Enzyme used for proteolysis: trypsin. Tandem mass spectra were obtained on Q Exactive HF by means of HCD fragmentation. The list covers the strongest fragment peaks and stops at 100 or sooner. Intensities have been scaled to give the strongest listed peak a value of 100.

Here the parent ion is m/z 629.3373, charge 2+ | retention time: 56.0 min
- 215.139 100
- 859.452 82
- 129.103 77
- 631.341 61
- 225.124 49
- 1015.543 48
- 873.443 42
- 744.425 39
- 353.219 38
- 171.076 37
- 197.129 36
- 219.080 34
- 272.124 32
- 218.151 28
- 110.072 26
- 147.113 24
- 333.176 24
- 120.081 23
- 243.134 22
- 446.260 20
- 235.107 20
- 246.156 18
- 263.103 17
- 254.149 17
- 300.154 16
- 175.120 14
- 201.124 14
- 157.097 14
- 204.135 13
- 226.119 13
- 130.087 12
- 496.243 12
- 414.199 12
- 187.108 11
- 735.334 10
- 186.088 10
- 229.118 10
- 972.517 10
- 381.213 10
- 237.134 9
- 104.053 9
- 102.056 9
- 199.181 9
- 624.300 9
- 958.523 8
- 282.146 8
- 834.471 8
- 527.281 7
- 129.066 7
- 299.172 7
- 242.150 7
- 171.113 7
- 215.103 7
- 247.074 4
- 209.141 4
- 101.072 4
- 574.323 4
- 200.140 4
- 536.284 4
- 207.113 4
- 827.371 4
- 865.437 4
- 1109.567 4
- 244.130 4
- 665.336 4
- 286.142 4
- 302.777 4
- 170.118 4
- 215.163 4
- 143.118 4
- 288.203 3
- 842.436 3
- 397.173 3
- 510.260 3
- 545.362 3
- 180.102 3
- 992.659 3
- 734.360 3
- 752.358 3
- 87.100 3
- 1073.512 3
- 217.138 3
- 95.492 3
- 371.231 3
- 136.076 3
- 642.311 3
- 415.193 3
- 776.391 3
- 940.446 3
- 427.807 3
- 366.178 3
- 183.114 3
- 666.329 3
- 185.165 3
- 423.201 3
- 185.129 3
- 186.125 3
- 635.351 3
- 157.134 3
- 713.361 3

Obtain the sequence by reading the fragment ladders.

For the precursor at m/z 629.3373 in charge state 2+, the neutral mass is 1256.660 Da.

Reading from the C-terminal end, the y series starts at water plus a proton (19.018):
y1 147.113: +128.095 = K
y2 218.151: +71.038 = A
y3 333.176: +115.025 = D
y4 446.260: +113.084 = L/I
y5 574.323: +128.063 = Q
y6 631.341: +57.018 = G
y7 744.425: +113.084 = L/I
y8 859.452: +115.027 = D
y9 958.523: +99.071 = V
y10 1015.543: +57.020 = G
Spacing between the final y ion and MH+: 242.12 = a mass that would fit E + L/I, or K + N

b ions: N-terminus first, starting mass one proton (1.007):
b2 243.134: +242.127 = a mass that would fit E + L/I, or K + N
b3 300.154: +57.020 = G

That gives (242.127 Da)GVDLGQLDAK; these steps do not settle the rest. Mass does not tell L from I, so L stands for either.

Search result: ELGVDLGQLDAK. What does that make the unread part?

- EL: calculated 242.127, observed 242.127
Total: 1256.661 Da calculated, 1256.660 Da from the precursor.

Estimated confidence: confident
Peak annotations: 147.113 y1, 218.151 y2, 333.176 y3, 446.260 y4, 574.323 y5, 631.341 y6, 744.425 y7, 859.452 y8, 958.523 y9, 1015.543 y10, 243.134 b2, 300.154 b3, 129.103 y1-18, 130.087 y1-17, 200.140 y2-18, 201.124 y2-17, 225.124 b2-18, 282.146 b3-18, 381.213 b4-18, 496.243 b5-18, 102.056 a1, 215.139 a2, 143.118 int LG-28, 157.097 int GV, 171.113 int LG, 186.088 int GQ, 187.108 int VD-28, 215.103 int VD, 229.118 int DL, 242.150 int QL, 272.124 int GVD, 286.142 int DLG, 299.172 int LGQ, 414.199 int DLGQ, 101.072 imm Q
Another precursor seems to contribute: DFMIQGGDFTK (2+), giving 263.103 b2, 510.260 y4, 624.300 y6, 752.358 y7, 865.437 y8